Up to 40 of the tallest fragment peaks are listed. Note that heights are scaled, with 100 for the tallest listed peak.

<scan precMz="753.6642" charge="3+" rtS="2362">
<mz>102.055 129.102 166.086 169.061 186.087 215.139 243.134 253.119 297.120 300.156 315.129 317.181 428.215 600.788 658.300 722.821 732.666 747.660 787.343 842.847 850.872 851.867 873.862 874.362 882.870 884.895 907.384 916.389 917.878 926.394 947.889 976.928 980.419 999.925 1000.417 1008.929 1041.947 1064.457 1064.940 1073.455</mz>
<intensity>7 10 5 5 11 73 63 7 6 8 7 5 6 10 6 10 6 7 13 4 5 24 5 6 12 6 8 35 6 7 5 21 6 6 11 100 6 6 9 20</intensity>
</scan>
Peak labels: 102.055 Imm-E | 166.086 y1 | 186.087 internal-GQ | 215.139 a2 | 243.134 b2 | 253.119 y2 | 297.120 internal-EGQ-H2O | 300.156 b3 | 315.129 internal-EGQ | 428.215 b4 | 600.788 y10++ | 658.300 y11++ | 722.821 y12++ | 747.660 parent-H2O+++ | 787.343 y13++ | 851.867 y14++ | 907.384 y15-H2O++ | 916.389 y15++ | 976.928 y17-CH4SO++ | 980.419 y16++ | 999.925 y17-H2O++ | 1000.417 y17-NH3++ | 1008.929 y17++ | 1064.940 y18-NH3++ | 1073.455 y18++
Rank 1: LEGQEEEEDNRDSSM[Oxidation]KLSF
Confidence in the match: 0.99
Modified residues: oxidation on M15
Calculated monoisotopic mass: 2257.9645 Da
Explained intensity: 84%
Backbone bonds with an ion: 11 of 18
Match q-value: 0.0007
Protein match: Chromogranin-A (CHGA, P10645)
Taxon: Homo sapiens
Observed mass: 2257.971 Da
Residues the ladder does not order: N10-L17

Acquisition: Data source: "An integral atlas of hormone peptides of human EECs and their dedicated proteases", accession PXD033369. Biological source: Homo sapiens. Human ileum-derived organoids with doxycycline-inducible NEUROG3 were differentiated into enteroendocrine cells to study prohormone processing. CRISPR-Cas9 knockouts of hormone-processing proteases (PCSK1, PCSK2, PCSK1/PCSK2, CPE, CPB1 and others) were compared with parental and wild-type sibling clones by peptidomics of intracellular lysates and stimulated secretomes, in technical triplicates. Sample conditions: genotype: wild type. The samples were not digested with a protease. The data come from Orbitrap Exploris 480.